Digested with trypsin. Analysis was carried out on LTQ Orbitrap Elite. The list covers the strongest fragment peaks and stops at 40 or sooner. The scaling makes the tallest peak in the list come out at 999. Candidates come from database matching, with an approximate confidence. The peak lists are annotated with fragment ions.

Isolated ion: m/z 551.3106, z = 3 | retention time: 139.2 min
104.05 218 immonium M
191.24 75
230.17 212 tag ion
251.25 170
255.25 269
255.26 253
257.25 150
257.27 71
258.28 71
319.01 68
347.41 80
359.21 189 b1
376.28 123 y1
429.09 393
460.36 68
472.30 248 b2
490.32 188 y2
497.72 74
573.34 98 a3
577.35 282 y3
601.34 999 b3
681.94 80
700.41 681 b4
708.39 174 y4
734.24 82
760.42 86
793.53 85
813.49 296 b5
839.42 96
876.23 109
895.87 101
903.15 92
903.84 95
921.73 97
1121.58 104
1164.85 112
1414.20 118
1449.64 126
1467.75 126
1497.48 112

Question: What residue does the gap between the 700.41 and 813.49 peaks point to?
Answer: A residue mass of 113.08, that of leucine or isoleucine (L/I), matches the observed gap of 113.08.

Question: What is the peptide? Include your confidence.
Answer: [TMT6plex]-ELEVLMMSNK[TMT6plex] 0.99

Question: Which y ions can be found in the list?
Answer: y1, y2, y3 and y4.

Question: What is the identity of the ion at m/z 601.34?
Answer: The ion b3 gives the peak at m/z 601.34; it corresponds to the first 3 residues (ELE), charge 1+.

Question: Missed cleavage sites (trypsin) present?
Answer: None.

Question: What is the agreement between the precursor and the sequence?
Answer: Against the calculated m/z of 551.3103, the error is +0.6 ppm.